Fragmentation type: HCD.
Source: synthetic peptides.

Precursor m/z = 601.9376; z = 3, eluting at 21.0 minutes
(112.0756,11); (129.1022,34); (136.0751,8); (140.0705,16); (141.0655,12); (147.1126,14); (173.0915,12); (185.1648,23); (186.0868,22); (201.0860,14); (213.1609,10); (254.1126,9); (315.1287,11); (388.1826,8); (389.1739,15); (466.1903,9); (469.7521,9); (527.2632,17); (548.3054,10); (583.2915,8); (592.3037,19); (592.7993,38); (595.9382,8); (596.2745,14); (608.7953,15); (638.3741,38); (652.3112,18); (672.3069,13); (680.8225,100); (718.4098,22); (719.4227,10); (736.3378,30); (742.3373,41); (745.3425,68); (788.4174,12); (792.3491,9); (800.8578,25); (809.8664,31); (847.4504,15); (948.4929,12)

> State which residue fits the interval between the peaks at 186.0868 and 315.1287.
The spacing comes out at 129.0419. That corresponds to glutamate (E), residue mass 129.0426.

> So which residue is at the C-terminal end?
K = lysine.

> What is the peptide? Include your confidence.
GGAEEGSYDNWPHTRK - confident, 99%

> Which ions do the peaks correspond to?
147.1126 y1, 638.3741 y5, 469.7521 y7++, 527.2632 y8++, 608.7953 y9++, 652.3112 y10++, 680.8225 y11++, 745.3425 y12++, 809.8664 y13++, 186.0868 b3, 315.1287 b4, 129.1022 y1-H2O, 672.3069 y11-NH3++, 736.3378 y12-H2O++, 800.8578 y13-H2O++, 595.9382 prec-H2O+++, 173.0915 internal AE-CO, 201.0860 internal AE, 136.0751 immonium Y, 596.2745 prec-H2O+++ isotope

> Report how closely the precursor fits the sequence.
The expected m/z is 601.9397, making the error -3.5 ppm.

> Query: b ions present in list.
b3 and b4.